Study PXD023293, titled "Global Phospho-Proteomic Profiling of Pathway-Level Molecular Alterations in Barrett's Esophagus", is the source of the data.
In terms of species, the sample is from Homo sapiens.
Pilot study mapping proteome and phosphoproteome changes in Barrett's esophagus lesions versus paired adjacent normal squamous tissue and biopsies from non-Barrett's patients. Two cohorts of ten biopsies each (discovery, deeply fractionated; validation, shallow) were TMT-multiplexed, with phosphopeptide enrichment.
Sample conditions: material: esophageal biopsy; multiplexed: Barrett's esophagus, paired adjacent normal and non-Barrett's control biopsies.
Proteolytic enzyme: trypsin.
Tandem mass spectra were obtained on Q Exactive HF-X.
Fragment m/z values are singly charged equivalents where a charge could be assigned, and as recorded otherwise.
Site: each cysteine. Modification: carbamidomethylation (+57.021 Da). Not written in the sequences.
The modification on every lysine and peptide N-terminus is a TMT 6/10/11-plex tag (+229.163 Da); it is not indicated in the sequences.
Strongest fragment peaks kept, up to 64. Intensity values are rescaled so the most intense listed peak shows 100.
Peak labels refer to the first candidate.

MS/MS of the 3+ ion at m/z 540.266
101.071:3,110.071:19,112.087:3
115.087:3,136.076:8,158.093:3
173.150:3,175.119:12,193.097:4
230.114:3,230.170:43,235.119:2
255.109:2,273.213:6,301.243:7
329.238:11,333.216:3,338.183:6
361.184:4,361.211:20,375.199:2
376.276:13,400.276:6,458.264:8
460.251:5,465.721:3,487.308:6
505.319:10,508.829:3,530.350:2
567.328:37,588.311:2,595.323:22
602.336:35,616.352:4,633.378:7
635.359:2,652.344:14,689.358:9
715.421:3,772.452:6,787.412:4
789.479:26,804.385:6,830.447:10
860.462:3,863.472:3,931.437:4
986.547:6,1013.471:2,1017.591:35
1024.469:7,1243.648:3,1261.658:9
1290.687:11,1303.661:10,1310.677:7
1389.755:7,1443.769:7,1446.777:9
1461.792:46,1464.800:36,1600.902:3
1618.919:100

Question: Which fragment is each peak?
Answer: 101.07 = immonium Q; 110.07 = immonium H; 112.09 = immonium R-NH3; 136.08 = immonium Y; 158.09 = y1-NH3; 175.12 = y1; 230.17 = whole tag; 333.22 = a1; 361.18 = y3; 361.21 = b1; 458.26 = b2; 460.25 = y4; 465.72 = b6(2+); 567.33 = a3; 588.31 = y5; 595.32 = b3; 652.34 = b4; 689.36 = y6; 804.39 = y7; 1013.47 = b7-H2O; 1024.47 = y9

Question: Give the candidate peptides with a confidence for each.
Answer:
1) MPHGYDTQVGER (confident, 99%)

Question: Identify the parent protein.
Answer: Iron-sulfur clusters transporter ABCB7, mitochondrial (ABCB7, O75027), residues 594 to 605.

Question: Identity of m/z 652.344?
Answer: The peak at m/z 652.344 is b4: the first 4 residues (MPHG), charge 1+.

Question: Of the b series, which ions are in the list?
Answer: b1, b2, b3, b4 and b6.

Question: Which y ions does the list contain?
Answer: y1, y3, y4, y5, y6, y7 and y9.